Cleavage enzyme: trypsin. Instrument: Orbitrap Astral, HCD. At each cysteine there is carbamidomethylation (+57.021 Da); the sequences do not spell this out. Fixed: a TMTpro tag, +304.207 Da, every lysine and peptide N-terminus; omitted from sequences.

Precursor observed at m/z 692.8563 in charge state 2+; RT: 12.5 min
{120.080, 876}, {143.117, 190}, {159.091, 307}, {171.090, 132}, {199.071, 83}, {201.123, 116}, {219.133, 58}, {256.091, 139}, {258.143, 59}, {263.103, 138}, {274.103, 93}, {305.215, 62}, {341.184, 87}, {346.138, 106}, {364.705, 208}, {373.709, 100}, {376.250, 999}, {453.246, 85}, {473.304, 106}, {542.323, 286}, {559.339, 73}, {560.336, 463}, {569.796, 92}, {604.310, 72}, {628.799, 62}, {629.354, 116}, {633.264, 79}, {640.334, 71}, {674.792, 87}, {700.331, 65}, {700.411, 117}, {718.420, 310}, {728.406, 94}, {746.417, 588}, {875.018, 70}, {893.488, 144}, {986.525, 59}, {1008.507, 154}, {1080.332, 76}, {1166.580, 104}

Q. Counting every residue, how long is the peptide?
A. 10 residues long.

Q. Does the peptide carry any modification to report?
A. None to report.

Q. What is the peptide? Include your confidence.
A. APSWFDTGLS, confident

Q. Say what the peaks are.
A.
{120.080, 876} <Imm-F>, {143.117, 190} <?>, {159.091, 307} <Imm-W>, {171.090, 132} <?>, {199.071, 83} <?>, {201.123, 116} <y_2-H2O>, {219.133, 58} <y_2>, {256.091, 139} <internal DTG-H2O>, {258.143, 59} <y_3-H2O>, {263.103, 138} <internal FD>, {274.103, 93} <internal DTG>, {305.215, 62} <cleaved tag>, {341.184, 87} <?>, {346.138, 106} <?>, {364.705, 208} <?>, {373.709, 100} <?>, {376.250, 999} <b_1>, {453.246, 85} <?>, {473.304, 106} <b_2>, {542.323, 286} <b_3-H2O>, {559.339, 73} <?>, {560.336, 463} <b_3>, {569.796, 92} <?>, {604.310, 72} <?>, {628.799, 62} <?>, {629.354, 116} <?>, {633.264, 79} <internal PSWFD>, {640.334, 71} <?>, {674.792, 87} <?>, {700.331, 65} <?>, {700.411, 117} <?>, {718.420, 310} <a_4>, {728.406, 94} <b_4-H2O>, {746.417, 588} <b_4>, {875.018, 70} <?>, {893.488, 144} <b_5>, {986.525, 59} <?>, {1008.507, 154} <b_6>, {1080.332, 76} <?>, {1166.580, 104} <b_8>

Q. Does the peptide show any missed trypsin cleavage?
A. Zero missed sites.

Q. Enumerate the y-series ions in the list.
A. y2.